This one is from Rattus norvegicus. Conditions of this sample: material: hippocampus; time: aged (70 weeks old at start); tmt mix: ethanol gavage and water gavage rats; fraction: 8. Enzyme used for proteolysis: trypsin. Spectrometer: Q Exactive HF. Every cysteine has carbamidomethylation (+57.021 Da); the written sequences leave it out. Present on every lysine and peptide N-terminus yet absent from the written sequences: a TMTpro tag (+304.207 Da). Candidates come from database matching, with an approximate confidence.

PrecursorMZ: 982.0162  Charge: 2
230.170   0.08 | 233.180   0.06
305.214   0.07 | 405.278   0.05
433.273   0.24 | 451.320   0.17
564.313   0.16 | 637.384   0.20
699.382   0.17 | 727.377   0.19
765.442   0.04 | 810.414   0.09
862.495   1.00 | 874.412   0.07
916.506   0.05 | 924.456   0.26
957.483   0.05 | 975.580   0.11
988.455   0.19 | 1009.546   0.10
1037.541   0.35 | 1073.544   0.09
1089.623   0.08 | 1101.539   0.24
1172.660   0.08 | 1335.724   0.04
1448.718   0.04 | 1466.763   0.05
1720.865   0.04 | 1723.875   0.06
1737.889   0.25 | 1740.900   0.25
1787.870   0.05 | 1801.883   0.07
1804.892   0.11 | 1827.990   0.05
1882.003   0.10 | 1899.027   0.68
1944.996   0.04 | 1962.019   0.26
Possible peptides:
1. QMYM(ox)NLPQGEK | near certain, 99%
Modified residues: oxidation on M4; Elemental formula: C73[13C]14H141N17[15N]4O25S2; Monoisotopic mass: 1962.0200 Da; Mass error: -1.1 ppm; Matched intensity: 63%; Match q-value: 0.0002; Measured neutral mass: 1962.018 Da; Order not fixed by the main ion series: G9-E10
Fragment assignments:
m/z 862.50: y5+
m/z 1037.54: b6-CH4SO+
m/z 924.46: b5-CH4SO+
m/z 433.27: b1+
m/z 1101.54: b6+
m/z 637.38: y3+
m/z 988.46: b5+
m/z 727.38: b3+
m/z 451.32: y1+
m/z 699.38: a3+
m/z 564.31: b2+
m/z 975.58: y6+
m/z 1073.54: a6+
m/z 810.41: b4-CH4SO+
m/z 1172.66: y8-CH4SO+
m/z 1089.62: y7+
m/z 305.21: tag ion
m/z 874.41: b4+
m/z 1466.76: y10-CH4SO+
m/z 405.28: a1+
m/z 765.44: y4+
m/z 1335.72: y9-CH4SO+
m/z 1448.72: b10-CH4SO+